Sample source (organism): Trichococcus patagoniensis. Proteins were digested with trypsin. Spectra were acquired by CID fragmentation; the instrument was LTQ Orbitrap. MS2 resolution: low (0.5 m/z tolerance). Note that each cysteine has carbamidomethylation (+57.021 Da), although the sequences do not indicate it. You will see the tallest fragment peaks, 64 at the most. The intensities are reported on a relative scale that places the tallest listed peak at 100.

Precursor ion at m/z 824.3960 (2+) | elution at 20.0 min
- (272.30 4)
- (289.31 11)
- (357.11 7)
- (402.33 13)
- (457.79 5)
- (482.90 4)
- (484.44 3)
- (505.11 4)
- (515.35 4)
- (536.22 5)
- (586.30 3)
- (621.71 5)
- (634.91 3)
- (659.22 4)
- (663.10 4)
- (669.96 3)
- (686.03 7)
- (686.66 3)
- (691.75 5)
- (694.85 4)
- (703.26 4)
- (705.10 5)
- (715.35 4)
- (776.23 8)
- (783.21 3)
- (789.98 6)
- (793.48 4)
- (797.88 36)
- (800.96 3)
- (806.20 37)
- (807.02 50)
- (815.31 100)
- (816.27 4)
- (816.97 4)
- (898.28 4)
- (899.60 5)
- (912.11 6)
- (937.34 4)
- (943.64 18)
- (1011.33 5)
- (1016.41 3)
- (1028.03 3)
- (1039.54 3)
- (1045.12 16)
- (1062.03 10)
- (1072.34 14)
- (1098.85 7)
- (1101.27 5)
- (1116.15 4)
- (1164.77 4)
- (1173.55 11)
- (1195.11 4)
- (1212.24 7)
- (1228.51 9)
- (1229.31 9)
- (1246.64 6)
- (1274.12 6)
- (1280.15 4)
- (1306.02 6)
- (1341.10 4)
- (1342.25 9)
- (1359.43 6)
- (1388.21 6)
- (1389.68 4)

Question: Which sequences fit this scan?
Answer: QMNTTENNEALLNR, near certain

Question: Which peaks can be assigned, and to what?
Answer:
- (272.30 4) [none]
- (289.31 11) [y2]
- (357.11 7) [b3-NH3]
- (402.33 13) [y3]
- (457.79 5) [none]
- (482.90 4) [none]
- (484.44 3) [none]
- (505.11 4) [none]
- (515.35 4) [y4]
- (536.22 5) [none]
- (586.30 3) [y5]
- (621.71 5) [none]
- (634.91 3) [none]
- (659.22 4) [none]
- (663.10 4) [none]
- (669.96 3) [none]
- (686.03 7) [none]
- (686.66 3) [none]
- (691.75 5) [none]
- (694.85 4) [y12++]
- (703.26 4) [none]
- (705.10 5) [none]
- (715.35 4) [y6]
- (776.23 8) [none]
- (783.21 3) [none]
- (789.98 6) [none]
- (793.48 4) [none]
- (797.88 36) [none]
- (800.96 3) [none]
- (806.20 37) [none]
- (807.02 50) [none]
- (815.31 100) [prec-H2O++]
- (816.27 4) [none]
- (816.97 4) [none]
- (898.28 4) [none]
- (899.60 5) [none]
- (912.11 6) [none]
- (937.34 4) [none]
- (943.64 18) [y8]
- (1011.33 5) [none]
- (1016.41 3) [none]
- (1028.03 3) [none]
- (1039.54 3) [none]
- (1045.12 16) [none]
- (1062.03 10) [none]
- (1072.34 14) [y9]
- (1098.85 7) [none]
- (1101.27 5) [none]
- (1116.15 4) [none]
- (1164.77 4) [none]
- (1173.55 11) [y10]
- (1195.11 4) [none]
- (1212.24 7) [none]
- (1228.51 9) [b11-H2O]
- (1229.31 9) [none]
- (1246.64 6) [b11]
- (1274.12 6) [none]
- (1280.15 4) [none]
- (1306.02 6) [none]
- (1341.10 4) [none]
- (1342.25 9) [none]
- (1359.43 6) [none]
- (1388.21 6) [none]
- (1389.68 4) [none]